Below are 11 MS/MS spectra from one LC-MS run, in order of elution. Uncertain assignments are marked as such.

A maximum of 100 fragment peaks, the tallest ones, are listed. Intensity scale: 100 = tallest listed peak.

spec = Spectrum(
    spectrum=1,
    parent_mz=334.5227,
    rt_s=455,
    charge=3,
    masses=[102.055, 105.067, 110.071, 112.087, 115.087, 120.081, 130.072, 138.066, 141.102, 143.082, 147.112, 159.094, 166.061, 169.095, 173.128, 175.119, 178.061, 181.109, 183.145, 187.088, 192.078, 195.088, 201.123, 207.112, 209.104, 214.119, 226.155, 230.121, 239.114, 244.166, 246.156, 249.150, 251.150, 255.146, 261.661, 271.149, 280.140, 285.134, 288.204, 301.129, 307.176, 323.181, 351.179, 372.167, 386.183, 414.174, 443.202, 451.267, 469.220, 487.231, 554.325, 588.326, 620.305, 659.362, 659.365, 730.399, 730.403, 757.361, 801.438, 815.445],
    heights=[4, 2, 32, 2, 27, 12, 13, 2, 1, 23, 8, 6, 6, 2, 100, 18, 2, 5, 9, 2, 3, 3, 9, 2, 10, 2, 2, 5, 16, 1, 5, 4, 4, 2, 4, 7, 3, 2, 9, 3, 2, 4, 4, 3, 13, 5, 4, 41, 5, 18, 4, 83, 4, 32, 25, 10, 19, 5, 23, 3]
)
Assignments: {"175.119": "y1", "288.204": "y2", "451.267": "y3", "588.326": "y4", "659.362": "y5", "730.399": "y6", "801.438": "y7", "201.123": "b2", "173.128": "a2", "244.166": "a3", "115.087": "AA-28 internal", "143.082": "AA internal", "181.109": "AH-28 internal", "209.104": "AH internal", "214.119": "AAA internal", "280.140": "AAH internal", "301.129": "HY internal", "351.179": "AAAH internal", "372.167": "AHY internal", "443.202": "AAHY internal", "110.071": "Imm-H", "112.087": "Imm-R-17"}
Possible sequences: {"SIAAAHYIR": "confident, 99%"}
Formula: C45H72N14O12
Backbone bonds with an ion: 7 of 8
Residues the ladder does not order: S1-I2

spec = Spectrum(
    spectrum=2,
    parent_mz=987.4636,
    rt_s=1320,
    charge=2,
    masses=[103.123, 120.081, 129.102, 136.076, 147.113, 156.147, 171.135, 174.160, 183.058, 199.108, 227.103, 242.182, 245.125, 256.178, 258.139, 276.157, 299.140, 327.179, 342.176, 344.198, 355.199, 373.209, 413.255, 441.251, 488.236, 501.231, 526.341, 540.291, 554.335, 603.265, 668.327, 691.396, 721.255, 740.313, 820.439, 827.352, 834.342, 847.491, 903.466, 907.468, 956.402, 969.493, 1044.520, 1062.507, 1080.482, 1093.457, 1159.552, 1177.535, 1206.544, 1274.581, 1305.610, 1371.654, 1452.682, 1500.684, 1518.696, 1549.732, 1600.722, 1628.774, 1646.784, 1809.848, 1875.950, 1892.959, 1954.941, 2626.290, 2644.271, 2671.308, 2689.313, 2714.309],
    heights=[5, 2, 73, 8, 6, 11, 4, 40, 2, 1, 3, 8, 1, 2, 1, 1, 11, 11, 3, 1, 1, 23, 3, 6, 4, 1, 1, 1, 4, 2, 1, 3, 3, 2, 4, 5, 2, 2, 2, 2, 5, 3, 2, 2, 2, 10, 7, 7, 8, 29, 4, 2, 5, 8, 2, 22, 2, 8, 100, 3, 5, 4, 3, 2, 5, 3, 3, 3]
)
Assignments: {"147.113": "y1", "276.157": "y2", "373.209": "y3", "488.236": "y4", "603.265": "y5", "827.352": "y7", "956.402": "y8", "1093.457": "y9", "1206.544": "y10", "1305.610": "y11", "1452.682": "y12", "1549.732": "y13", "1646.784": "y14", "1809.848": "y15", "1600.722": "b13", "129.102": "y1-18", "355.199": "y3-18", "1628.774": "y14-18", "299.140": "a2", "199.108": "PE-28 internal", "227.103": "PE internal", "344.198": "PFV internal", "441.251": "PPFV internal", "554.335": "PPFVL internal", "691.396": "PPFVLH internal", "120.081": "Imm-F", "136.076": "Imm-Y"}
Possible sequences: {"YYPPFVLHESHDDPEK selected as M+1": "confident, 99%"}
Formula: C92H125N21O28
Backbone bonds with an ion: 14 of 15
Residues the ladder does not order: S10-H11

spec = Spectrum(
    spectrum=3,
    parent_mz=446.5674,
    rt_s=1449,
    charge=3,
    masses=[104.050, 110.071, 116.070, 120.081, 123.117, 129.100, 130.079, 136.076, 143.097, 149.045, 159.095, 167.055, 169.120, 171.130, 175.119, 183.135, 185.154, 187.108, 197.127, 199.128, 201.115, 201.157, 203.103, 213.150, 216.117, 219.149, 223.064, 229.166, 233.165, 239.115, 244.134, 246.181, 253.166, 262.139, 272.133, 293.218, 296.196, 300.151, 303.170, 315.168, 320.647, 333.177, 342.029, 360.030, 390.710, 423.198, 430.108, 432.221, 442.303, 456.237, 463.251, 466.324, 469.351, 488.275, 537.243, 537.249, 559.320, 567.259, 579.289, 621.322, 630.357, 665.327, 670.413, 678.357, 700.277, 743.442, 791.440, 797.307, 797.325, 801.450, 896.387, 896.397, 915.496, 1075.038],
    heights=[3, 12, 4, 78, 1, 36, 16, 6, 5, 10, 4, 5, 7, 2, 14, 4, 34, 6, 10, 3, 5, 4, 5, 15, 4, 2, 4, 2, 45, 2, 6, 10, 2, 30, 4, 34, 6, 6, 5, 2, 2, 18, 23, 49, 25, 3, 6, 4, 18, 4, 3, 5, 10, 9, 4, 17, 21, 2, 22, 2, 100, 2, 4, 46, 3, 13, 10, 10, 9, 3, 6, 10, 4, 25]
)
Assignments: {"246.181": "y2", "442.303": "y4", "670.413": "y6", "801.450": "y7", "915.496": "y8", "423.198": "b4", "537.243": "b5", "797.325": "b7", "896.397": "b8", "110.071": "Imm-H"}
Possible sequences: {"PSTHNMEVPVVK": "leaning, 80%", "something else": "doubtful, 20%"}

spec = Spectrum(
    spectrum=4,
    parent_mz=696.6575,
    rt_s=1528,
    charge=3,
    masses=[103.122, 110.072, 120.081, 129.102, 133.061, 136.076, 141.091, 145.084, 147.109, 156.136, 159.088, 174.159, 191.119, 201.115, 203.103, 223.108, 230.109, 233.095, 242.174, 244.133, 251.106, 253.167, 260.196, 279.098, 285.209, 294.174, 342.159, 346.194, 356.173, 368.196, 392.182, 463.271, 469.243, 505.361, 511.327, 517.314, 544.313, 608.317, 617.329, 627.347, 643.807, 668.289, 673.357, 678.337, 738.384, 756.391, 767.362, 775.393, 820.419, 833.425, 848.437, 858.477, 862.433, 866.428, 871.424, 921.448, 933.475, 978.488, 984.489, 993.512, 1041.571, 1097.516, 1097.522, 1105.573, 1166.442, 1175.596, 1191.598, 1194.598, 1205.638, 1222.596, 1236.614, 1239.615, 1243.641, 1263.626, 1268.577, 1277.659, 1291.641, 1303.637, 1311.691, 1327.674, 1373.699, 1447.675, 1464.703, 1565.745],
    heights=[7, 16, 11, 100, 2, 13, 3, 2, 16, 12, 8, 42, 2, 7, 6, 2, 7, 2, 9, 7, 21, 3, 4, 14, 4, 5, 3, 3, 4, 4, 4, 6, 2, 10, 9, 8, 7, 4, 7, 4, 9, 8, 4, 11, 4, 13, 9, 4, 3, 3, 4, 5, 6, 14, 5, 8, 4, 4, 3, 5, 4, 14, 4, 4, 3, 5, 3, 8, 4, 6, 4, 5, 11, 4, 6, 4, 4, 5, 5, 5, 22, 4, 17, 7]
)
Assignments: {"544.313": "y5", "756.391": "y7", "871.424": "y8", "1097.516": "y10", "1268.577": "y12", "1464.703": "y14", "1565.745": "y15", "279.098": "b2", "392.182": "b3", "129.102": "y1-18", "738.384": "y7-18", "1447.675": "y14-17", "251.106": "a2", "136.076": "Imm-Y"}
Possible sequences: {"DYIMTPVGNPEDPDGPN(deam)KK": "fairly confident, 90%"}
Formula: C90H138N22O33S
Backbone bonds with an ion: 9 of 18
Residues the ladder does not order: D1-Y2, P6-V7, G8-N9, P10-E11, P13-D14, G15-K19

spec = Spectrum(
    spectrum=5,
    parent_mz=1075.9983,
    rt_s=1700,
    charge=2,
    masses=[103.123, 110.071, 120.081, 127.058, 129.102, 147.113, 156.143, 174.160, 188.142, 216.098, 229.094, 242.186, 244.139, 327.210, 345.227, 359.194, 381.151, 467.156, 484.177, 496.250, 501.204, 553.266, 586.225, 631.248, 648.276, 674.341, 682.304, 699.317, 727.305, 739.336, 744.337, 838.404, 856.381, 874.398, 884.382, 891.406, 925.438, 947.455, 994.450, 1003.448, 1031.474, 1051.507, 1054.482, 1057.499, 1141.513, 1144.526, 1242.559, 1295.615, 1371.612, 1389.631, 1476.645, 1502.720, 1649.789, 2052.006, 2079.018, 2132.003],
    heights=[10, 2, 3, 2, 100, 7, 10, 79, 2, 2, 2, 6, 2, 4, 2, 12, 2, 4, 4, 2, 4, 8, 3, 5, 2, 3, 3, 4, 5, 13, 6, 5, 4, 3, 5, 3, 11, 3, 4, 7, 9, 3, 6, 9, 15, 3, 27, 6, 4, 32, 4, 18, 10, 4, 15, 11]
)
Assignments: {"147.113": "y1", "359.194": "y3", "496.250": "y4", "553.266": "y5", "739.336": "y7", "838.404": "y8", "925.438": "y9", "1054.482": "y10", "1141.513": "y11", "1242.559": "y12", "1389.631": "y13", "1502.720": "y14", "1649.789": "y15", "501.204": "b5", "648.276": "b6", "129.102": "y1-18", "1371.612": "y13-18", "484.177": "b5-17", "631.248": "b6-17", "744.337": "b7-17", "891.406": "b8-17", "381.151": "GEGH internal", "110.071": "Imm-H", "120.081": "Imm-F"}
Possible sequences: {"GNNNTFLFTSESVGEGHPDK selected as M+1": "confident, 99%"}
Formula: C92H136N26O34
Backbone bonds with an ion: 13 of 19
Residues the ladder does not order: G1-T5, G14-E15, P18-D19

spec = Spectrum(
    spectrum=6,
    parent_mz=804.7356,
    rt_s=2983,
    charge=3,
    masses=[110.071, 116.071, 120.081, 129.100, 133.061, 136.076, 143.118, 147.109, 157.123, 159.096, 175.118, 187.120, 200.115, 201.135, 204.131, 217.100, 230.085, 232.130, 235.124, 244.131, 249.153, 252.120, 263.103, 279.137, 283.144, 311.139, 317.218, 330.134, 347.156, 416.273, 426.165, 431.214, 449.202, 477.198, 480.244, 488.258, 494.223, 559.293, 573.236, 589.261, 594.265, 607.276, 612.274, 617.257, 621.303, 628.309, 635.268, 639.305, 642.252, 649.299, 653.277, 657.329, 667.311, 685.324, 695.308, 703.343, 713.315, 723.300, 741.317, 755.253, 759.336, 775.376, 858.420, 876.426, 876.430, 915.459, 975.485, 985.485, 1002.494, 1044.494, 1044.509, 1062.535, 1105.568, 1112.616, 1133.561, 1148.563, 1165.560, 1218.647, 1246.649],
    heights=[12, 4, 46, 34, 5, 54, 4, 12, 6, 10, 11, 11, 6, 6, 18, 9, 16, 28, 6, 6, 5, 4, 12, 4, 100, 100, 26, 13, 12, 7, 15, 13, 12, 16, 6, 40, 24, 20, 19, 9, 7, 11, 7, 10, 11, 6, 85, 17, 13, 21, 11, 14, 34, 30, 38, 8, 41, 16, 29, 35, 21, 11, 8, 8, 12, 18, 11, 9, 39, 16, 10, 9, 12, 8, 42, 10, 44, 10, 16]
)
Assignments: {"175.118": "y1", "628.309": "b5", "775.376": "b6", "876.426": "b7", "975.485": "b8", "488.258": "b8(2+)", "1062.535": "b9", "1133.561": "b10", "1246.649": "b11", "985.485": "y8-18", "858.420": "b7-18", "1044.509": "b9-18", "1105.568": "a10", "1218.647": "a11", "120.081": "Imm-F", "136.076": "Imm-Y"}
Possible sequences: {"LRENN(deam)FTVSAIYSDLQQQER": "doubtful, 35%", "LREN(deam)NFTVSAIYSDLQQQER": "doubtful, 35%", "something else": "doubtful, 30%"}
Same sequence; the site is what is uncertain.

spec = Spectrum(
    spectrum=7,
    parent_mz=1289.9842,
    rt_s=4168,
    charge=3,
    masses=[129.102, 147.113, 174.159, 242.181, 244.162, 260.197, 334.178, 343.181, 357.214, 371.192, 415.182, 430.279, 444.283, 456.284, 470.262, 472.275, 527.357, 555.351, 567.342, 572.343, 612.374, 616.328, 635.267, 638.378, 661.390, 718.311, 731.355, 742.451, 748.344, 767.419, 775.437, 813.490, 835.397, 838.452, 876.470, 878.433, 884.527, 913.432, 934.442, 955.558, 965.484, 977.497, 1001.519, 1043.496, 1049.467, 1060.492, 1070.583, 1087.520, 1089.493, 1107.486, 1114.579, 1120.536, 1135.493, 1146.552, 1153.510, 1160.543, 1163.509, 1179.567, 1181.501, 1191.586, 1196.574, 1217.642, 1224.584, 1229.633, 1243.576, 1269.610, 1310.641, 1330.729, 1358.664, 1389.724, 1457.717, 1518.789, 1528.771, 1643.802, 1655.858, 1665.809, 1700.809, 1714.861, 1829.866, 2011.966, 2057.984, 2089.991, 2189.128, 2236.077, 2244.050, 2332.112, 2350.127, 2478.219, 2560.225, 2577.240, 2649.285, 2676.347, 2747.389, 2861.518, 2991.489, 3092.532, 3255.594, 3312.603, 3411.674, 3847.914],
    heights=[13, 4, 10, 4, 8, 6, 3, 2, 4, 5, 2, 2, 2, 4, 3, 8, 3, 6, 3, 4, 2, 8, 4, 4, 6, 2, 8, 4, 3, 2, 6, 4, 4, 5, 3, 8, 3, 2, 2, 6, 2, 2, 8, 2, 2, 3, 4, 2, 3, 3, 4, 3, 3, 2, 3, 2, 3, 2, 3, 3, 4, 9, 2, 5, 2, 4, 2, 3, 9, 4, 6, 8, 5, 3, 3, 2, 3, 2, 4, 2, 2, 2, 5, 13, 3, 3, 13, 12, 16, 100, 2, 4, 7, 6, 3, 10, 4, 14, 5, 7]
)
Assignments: {"147.113": "y1", "244.162": "y2", "444.283": "y4", "572.343": "y5", "742.451": "y7", "813.490": "y8", "884.527": "y9", "955.558": "y10", "1070.583": "y11", "1217.642": "y12", "1330.729": "y13", "1518.789": "y15", "1655.858": "y16", "2189.128": "y21", "2478.219": "y24", "2577.240": "y25", "2676.347": "y26", "2747.389": "y27", "2991.489": "y29", "3092.532": "y30", "3255.594": "y31", "3312.603": "y32", "3411.674": "y33", "357.214": "b3", "456.284": "b4", "555.351": "b5", "612.374": "b6", "775.437": "b7", "876.470": "b8", "1120.536": "b10", "1191.586": "b11", "1389.724": "b13", "913.432": "b17(2+)", "129.102": "y1-18", "2560.225": "y25-17", "2332.112": "b22-17", "527.357": "a5", "371.192": "DVVG internal", "415.182": "EDAV internal"}
Possible sequences: {"LKDVVGYTEDAVVSSDFLGDTHSTIFDAAAGIQLSPK selected as M+1": "confident, 99%"}
Formula: C172H268N42O59
Backbone bonds with an ion: 25 of 36
Residues the ladder does not order: L1-D3, E9-D10, S14-D16, L18-T21, S23-T24, G31-I32, L34-S35

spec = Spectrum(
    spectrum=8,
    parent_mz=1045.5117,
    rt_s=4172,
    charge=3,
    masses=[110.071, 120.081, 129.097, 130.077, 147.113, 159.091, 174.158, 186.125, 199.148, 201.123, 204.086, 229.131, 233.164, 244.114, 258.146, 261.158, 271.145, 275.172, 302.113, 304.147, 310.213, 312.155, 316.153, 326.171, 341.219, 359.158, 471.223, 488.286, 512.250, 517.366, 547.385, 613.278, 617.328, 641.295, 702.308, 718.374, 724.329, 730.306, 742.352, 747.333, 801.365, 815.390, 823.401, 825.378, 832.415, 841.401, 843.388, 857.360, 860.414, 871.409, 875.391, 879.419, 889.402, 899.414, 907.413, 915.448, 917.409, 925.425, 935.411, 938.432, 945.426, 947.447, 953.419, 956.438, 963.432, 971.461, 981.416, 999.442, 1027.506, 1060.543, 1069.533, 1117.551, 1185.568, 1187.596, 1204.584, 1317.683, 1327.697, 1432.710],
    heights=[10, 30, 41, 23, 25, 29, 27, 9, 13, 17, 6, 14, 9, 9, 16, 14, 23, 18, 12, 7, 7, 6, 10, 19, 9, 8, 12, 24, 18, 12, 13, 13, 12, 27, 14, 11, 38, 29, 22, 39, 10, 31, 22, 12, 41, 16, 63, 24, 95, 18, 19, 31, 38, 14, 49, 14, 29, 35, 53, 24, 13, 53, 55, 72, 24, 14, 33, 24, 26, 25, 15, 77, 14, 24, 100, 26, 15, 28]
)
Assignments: {"147.113": "y1", "275.172": "y2", "488.286": "y4", "617.328": "y5", "718.374": "y6", "832.415": "y7", "947.447": "y8", "1060.543": "y9", "1117.551": "y10", "1204.584": "y11", "1317.683": "y12", "1432.710": "y13", "261.158": "b2", "747.333": "b6", "860.414": "b7", "1185.568": "b10", "258.146": "y2-17", "815.390": "y7-17", "730.306": "b6-17", "843.388": "b7-17", "233.164": "a2", "201.123": "TV internal", "302.113": "DW internal", "316.153": "TVD internal", "326.171": "PID internal", "471.223": "NENI internal", "512.250": "PIDW internal", "641.295": "PIDWE internal", "120.081": "Imm-F", "159.091": "Imm-W"}
Possible sequences: {"IFENENIPIDWETVDISGLDNTENVQK selected as M+2": "confident, 99%"}
Formula: C137H210N34O50
Backbone bonds with an ion: 16 of 26
Residues the ladder does not order: I1-F2, E3-N6, P8-D10, W11-V14, N24-V25

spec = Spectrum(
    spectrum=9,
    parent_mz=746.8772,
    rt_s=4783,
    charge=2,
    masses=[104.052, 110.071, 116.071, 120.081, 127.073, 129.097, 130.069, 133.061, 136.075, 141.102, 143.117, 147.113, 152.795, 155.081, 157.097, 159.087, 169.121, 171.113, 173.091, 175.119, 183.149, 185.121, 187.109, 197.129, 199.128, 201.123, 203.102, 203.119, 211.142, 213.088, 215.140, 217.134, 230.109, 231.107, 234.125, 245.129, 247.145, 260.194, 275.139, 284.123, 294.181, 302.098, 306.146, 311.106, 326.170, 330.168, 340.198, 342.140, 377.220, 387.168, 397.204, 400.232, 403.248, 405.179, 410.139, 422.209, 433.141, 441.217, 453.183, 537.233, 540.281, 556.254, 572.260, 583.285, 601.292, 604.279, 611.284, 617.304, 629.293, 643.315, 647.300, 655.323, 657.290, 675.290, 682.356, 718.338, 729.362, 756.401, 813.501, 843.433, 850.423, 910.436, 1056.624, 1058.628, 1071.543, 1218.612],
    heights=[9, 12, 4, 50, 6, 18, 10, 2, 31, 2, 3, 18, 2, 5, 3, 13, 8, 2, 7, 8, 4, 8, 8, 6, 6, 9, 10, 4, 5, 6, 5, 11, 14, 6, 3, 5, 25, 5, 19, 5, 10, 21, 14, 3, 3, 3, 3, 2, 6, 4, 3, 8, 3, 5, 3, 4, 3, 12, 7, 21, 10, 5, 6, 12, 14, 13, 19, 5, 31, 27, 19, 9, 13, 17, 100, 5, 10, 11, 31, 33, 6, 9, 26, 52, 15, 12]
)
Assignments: {"175.119": "y1", "400.232": "y4", "643.315": "y7", "756.401": "y8", "843.433": "y9", "1071.543": "y11", "1218.612": "y12", "275.139": "b2", "422.209": "b3", "537.233": "b4", "601.292": "y12-17(2+)", "247.145": "a2", "284.123": "GEP internal", "120.081": "Imm-F"}
Possible sequences: {"(+26)-TFFDISIGGEPAGR": "fairly confident, 85%", "something else": "doubtful, 15%"}
Backbone bonds with an ion: 8 of 13
Residues the ladder does not order: T1-F2, G8-E10, P11-G13

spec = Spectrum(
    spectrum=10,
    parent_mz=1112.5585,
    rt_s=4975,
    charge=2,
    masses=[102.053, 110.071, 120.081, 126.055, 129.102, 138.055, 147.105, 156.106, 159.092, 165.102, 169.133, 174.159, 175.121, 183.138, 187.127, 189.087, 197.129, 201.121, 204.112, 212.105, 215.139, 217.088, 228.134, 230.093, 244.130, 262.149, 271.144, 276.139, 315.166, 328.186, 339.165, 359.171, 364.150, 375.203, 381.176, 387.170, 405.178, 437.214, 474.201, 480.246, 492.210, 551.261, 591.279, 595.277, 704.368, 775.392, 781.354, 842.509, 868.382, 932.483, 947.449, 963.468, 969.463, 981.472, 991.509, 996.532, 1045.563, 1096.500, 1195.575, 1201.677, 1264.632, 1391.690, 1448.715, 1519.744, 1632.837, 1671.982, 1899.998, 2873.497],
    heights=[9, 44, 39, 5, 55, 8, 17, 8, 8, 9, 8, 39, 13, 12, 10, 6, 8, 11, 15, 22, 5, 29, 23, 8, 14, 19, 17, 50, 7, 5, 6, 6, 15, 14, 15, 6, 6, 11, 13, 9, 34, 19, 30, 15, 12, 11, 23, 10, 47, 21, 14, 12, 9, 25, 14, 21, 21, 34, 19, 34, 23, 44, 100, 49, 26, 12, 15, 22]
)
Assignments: {"480.246": "y4", "595.277": "y5", "781.354": "y6", "868.382": "y7", "981.472": "y8", "1096.500": "y9", "1195.575": "y10", "1391.690": "y12", "1448.715": "y13", "1519.744": "y14", "1632.837": "y15", "364.150": "b3", "492.210": "b4", "591.279": "b5", "704.368": "b6", "775.392": "b7", "129.102": "y1-18", "315.166": "y3-18", "963.468": "y8-18", "474.201": "b4-18", "189.087": "a2", "169.133": "PV-28 internal", "197.129": "PV internal", "228.134": "QV internal", "328.186": "VDI internal", "375.203": "FQV internal", "387.170": "EFQ-18 internal", "405.178": "EFQ internal", "120.081": "Imm-F", "159.092": "Imm-W"}
Possible sequences: {"SEFQVLAGPVVDISWDFEGK selected as M+1": "confident, 99%"}
Formula: C103H151N23O32
Backbone bonds with an ion: 13 of 19
Residues the ladder does not order: S1-F3, P9-V10, F17-K20

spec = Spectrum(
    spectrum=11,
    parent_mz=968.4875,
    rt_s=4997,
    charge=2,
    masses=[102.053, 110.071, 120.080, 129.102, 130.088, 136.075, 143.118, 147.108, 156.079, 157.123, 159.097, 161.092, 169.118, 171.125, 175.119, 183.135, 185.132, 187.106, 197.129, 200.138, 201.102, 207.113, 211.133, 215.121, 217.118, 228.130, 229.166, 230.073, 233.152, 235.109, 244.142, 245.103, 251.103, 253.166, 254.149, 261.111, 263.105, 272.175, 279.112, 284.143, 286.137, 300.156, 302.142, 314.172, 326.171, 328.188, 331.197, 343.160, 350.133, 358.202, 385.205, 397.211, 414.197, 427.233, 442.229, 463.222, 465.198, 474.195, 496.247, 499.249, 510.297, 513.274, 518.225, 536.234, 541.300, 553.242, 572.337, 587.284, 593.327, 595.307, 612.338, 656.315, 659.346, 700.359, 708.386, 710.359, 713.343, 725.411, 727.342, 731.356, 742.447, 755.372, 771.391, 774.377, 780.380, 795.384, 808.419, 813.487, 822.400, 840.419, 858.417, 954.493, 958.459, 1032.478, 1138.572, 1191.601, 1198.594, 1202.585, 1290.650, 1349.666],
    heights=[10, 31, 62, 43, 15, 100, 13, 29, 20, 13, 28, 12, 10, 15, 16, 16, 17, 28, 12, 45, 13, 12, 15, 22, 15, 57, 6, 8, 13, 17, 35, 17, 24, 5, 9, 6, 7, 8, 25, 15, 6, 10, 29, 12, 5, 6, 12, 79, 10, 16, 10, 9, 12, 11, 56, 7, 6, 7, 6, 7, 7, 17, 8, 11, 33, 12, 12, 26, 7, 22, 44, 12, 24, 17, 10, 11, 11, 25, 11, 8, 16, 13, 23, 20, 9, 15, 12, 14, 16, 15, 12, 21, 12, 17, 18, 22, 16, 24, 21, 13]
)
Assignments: {"161.092": "y2", "228.130": "b2", "343.160": "b3", "442.229": "b4", "541.300": "b5", "612.338": "b6", "725.411": "b7", "954.493": "b9", "1198.594": "b11", "595.307": "b6-17", "708.386": "b7-17", "200.138": "a2", "314.172": "DVV internal", "328.188": "IDV internal", "350.133": "DYA internal", "385.205": "DVVA internal", "414.197": "AIND internal", "465.198": "SVDY internal", "474.195": "NDPF internal", "120.080": "Imm-F", "136.075": "Imm-Y"}
Possible sequences: {"NIDVVAINDPFISVDYAA": "confident, 99%"}
Formula: C88H134N20O29
Backbone bonds with an ion: 9 of 17
Residues the ladder does not order: N1-I2, N8-D9, P10-F11, I12-Y16

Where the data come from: Protease for the digest: trypsin.